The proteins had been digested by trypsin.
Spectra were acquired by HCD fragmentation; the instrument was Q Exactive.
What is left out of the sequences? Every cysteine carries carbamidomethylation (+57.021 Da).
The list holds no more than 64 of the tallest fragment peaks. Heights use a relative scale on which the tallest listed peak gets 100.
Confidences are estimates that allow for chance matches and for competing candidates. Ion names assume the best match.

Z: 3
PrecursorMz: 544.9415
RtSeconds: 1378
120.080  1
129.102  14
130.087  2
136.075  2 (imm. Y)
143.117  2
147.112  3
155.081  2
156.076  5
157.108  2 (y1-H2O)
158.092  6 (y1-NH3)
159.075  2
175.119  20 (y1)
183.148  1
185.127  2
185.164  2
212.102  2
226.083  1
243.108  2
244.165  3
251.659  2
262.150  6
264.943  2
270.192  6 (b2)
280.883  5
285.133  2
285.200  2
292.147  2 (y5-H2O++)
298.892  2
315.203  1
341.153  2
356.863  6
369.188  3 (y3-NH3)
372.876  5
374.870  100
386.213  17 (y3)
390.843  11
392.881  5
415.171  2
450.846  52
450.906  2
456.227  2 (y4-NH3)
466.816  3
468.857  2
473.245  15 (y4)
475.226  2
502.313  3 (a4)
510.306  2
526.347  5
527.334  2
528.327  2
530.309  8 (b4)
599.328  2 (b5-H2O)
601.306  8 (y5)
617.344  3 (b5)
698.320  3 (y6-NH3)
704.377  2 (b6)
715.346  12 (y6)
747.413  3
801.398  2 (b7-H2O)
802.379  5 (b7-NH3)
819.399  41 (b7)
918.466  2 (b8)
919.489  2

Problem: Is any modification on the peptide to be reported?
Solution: No modification to report.

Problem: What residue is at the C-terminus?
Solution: The residue is arginine (R).

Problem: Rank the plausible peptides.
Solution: RLPYSSDVNQSPNR, probability 99%

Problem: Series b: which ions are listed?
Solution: b2, b4, b5, b6, b7 and b8.

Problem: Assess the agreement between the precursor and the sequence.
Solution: The calculated m/z equals 544.9411; accordingly, the error equals +0.7 ppm.

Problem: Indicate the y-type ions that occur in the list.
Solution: y1, y3, y4, y5 and y6.